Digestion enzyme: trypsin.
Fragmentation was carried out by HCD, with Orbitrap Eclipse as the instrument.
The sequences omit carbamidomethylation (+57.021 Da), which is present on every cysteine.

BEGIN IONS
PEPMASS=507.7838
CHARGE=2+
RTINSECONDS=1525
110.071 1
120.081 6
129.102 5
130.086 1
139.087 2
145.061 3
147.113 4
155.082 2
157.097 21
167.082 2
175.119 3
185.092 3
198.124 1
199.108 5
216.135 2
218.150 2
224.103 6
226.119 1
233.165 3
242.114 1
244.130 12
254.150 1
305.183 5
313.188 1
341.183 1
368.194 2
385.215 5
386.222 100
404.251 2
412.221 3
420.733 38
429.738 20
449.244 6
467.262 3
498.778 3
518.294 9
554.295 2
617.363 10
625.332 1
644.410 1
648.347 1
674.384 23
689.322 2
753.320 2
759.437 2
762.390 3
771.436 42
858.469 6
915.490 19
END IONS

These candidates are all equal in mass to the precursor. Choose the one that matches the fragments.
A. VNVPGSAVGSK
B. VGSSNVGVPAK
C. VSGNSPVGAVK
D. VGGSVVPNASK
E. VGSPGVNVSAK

VGSPGVNVSAK, candidate E. Matches among the b and y ions: 6 for A, 9 for B, 5 for C, 6 for D and 15 for E.

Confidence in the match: 99%
Identified fragments:
mz,ion
129.102,a2
130.086,y1-NH3
139.087,b2-H2O
145.061,GS internal
147.113,y1
155.082,PG internal
157.097,b2
167.082,SP-H2O internal
185.092,SP internal
216.135,a3
218.150,y2
224.103,GSP-H2O internal
226.119,b3-H2O
242.114,GSP internal
244.130,b3
254.150,PGV internal
305.183,y3
313.188,a4
341.183,b4
368.194,PGVN internal
386.222,y8^2
404.251,y4
420.733,y9-H2O^2
429.738,y9^2
449.244,y10-H2O^2
467.262,PGVNV internal
498.778,parent-H2O^2
518.294,y5
554.295,PGVNVS internal
617.363,y6
674.384,y7
771.436,y8
858.469,y9
915.490,y10